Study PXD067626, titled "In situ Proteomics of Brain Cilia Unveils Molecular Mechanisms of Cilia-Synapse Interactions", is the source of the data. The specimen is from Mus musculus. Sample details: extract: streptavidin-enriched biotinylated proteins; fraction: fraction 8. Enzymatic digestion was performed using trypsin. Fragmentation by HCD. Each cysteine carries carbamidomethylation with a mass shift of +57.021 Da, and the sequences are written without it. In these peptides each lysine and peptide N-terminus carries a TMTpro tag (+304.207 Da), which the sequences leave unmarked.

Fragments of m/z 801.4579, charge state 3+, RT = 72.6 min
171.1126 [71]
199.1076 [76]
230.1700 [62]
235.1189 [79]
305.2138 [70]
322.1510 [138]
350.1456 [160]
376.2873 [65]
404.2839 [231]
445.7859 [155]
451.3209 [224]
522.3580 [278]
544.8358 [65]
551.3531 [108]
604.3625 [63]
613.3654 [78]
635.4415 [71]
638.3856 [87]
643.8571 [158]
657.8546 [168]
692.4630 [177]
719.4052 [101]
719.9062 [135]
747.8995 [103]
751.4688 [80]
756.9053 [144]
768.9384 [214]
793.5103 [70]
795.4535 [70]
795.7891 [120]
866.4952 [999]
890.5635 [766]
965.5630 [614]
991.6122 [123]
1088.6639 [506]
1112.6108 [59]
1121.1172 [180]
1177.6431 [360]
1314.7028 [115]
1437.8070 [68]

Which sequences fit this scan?
VFSLDVPDHPTPTGLAK, probability 99%

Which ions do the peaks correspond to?
451.32 = y1, 522.36 = y2, 635.44 = y3, 692.46 = y4, 793.51 = y5, 890.56 = y6, 445.79 = y6++, 991.61 = y7, 1088.66 = y8, 544.84 = y8++, 613.37 = y9++, 1437.81 = y11, 719.41 = y11++, 768.94 = y12++, 404.28 = b1, 551.35 = b2, 638.39 = b3, 751.47 = b4, 866.50 = b5, 965.56 = b6, 1177.64 = b8, 1314.70 = b9, 657.85 = b9++, 756.91 = b11++, 604.36 = y9-H2O++, 747.90 = b11-H2O++, 376.29 = a1, 795.45 = p-H2O+++, 795.79 = p-NH3+++, 171.11 = int GL, 199.11 = int PT, 235.12 = int HP, 350.15 = int PDH, 305.21 = intact tag, 719.91 = y11++ isotope

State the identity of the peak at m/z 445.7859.
m/z: 445.7859 | Ion: y6++ | Description: the last 6 residues (PTGLAK), charge 2+

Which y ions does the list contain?
y1, y2, y3, y4, y5, y6, y7, y8, y9, y11 and y12.

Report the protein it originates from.
Protein phosphatase 1 regulatory subunit 29 (Elfn2, Q68FM6), residues 645 to 661.